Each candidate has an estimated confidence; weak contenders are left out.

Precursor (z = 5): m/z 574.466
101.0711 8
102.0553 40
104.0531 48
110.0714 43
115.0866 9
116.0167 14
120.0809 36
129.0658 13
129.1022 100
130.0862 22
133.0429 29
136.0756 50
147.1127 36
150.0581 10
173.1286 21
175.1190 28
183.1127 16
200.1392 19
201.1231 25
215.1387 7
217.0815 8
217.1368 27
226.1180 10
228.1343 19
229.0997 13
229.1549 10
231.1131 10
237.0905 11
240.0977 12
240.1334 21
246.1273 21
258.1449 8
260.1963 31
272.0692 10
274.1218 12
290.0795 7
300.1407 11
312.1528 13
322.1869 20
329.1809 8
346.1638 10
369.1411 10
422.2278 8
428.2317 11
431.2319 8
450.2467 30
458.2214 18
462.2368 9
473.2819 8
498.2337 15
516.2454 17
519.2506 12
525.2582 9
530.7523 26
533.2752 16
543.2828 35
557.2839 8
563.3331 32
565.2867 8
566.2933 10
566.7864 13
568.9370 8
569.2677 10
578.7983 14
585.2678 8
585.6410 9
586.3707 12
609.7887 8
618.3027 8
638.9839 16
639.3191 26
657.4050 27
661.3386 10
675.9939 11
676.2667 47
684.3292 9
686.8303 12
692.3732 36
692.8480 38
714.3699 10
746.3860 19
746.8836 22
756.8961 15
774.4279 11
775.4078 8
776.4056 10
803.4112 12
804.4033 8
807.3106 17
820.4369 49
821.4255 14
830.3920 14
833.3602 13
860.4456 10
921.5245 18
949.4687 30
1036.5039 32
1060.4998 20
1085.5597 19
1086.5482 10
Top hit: EFKEC[+57.0215]MEC[+57.0215]LEKPMAPQNDKNEIK
Confidence: strong
Could also be: none close
Chemical formula: C120H194N32O41S4
Intensity explained: 34%
Protein match: Coiled-coil domain-containing protein 136 (CCDC136, Q96JN2)
Protein positions: 901-923
Measured neutral mass: 2867.294 Da
Annotated peaks:
101.0711 imm. Q
102.0553 a1
104.0531 imm. M
120.0809 imm. F
129.1022 y1-H2O
130.0862 y1-NH3
133.0429 imm. C(cam)
147.1127 y1
260.1963 y2
428.2317 int(KPMA)
462.2368 y12^3
516.2454 b4-H2O
543.2828 y9^2
578.7983 y10^2
585.6410 y15^3
638.9839 y16^3
639.3191 y16^3 13C
684.3292 y12-NH3^2
692.8480 y12^2
756.8961 y13^2
807.3106 b6-H2O
860.4456 y7
949.4687 y16-NH3^2
1085.5597 y9

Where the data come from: The sample was sourced from Homo sapiens. Digestion: trypsin. Fragmentation method: HCD.